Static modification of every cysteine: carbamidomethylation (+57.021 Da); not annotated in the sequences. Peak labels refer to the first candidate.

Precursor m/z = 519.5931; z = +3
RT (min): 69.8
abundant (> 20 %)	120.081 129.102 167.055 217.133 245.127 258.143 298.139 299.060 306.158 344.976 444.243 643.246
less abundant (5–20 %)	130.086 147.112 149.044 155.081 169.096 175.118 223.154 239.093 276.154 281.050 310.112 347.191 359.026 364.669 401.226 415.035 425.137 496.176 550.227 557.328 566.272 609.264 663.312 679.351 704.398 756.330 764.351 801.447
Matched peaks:
y1 +K: 147.11
y2 +E: 276.15
y3 +A: 347.19
y4 +P: 444.24
y5 +L: 557.33
y6 +F: 704.40
y7 +P: 801.45
y7^2: 401.23
b6: 643.25
b7 +L: 756.33
y1-H2O: 129.10
y1-NH3: 130.09
y2-H2O: 258.14
internal PAE: 298.14
internal N(+0.98)GH: 310.11
internal N(+0.98)GHD: 425.14
imm F: 120.08
Putative peptide: FN(+0.98)GHDALPFLPAEK
Probability correct: 0.90
Chemical formula: C73H105N17O21
Share of listed intensity explained: 46%
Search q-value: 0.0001
Protein match: Histone-lysine N-methyltransferase NSD2 (Nsd2, Q8BVE8)
Location: 65-78
Taxon: Mus musculus
Precursor neutral mass: 1555.757 Da
Order taken from the database: F1-A6

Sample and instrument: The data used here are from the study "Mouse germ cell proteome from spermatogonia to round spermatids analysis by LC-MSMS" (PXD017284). The sample was obtained from Mus musculus. Recorded for this sample: material: male germ cells; fraction: fraction 1. Protein digestion was performed with trypsin. Setup: Q Exactive HF, HCD.